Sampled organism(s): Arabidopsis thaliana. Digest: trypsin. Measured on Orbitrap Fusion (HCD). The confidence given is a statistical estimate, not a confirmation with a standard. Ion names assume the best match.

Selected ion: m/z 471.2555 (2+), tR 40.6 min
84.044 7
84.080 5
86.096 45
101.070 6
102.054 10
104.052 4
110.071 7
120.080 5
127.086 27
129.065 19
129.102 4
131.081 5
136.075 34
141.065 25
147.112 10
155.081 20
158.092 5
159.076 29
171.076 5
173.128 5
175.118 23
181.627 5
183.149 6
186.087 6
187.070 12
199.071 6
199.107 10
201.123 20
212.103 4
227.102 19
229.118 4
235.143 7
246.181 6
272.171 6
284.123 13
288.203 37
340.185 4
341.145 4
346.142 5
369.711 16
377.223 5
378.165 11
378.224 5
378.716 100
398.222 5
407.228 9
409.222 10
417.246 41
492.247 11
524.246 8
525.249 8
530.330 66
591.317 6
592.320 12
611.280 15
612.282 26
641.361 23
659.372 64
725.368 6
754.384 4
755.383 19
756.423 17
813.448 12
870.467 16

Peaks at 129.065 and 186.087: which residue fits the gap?
Observed difference: 57.022. Matching residue: glycine (G). Residue mass: 57.021.

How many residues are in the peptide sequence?
9 residues long.

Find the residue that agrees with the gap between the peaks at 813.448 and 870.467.
The spacing comes out at 57.019. That corresponds to glycine (G), residue mass 57.021.

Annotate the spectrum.
y1 = 175.118, y2 = 288.203, y3 = 417.246, y4 = 530.330, y5 = 659.372, y6 = 756.423, y6^2 = 378.716, y7 = 813.448, y7^2 = 407.228, y8 = 870.467, b2 = 129.065, b3 = 186.087, y5-H2O = 641.361, y6-H2O^2 = 369.711, y7-H2O^2 = 398.222, a2 = 101.070, a3 = 158.092, int GP-CO = 127.086, int GP = 155.081, int PE-CO = 199.107, int GGP = 212.103, int PE = 227.102, int GPE = 284.123, int PEI = 340.185, int GGPE = 341.145, immonium E-H2O = 84.044, immonium L/I = 86.096, immonium E = 102.054

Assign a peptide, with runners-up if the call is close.
* AGGPEIEIR	high

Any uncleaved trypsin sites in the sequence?
No missed cleavages.